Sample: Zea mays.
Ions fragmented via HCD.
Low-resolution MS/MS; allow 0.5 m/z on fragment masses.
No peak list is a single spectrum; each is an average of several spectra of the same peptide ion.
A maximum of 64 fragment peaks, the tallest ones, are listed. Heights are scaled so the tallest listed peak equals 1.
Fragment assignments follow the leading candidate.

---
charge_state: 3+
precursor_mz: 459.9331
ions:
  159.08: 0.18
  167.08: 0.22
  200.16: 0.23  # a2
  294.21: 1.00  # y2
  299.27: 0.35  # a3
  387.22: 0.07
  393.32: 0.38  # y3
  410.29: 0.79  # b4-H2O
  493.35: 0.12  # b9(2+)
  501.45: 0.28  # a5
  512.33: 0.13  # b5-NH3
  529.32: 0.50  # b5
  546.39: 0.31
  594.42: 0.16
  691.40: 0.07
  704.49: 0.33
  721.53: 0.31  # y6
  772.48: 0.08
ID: RAVTTQQVTVFK
Confidence: fairly high, 90%
Modifications: none
Formula: C61H104N18O18
Calculated monoisotopic mass: 1376.7776 Da
Order not shown by the fragments: R1-T5, Q7-T9, F11-K12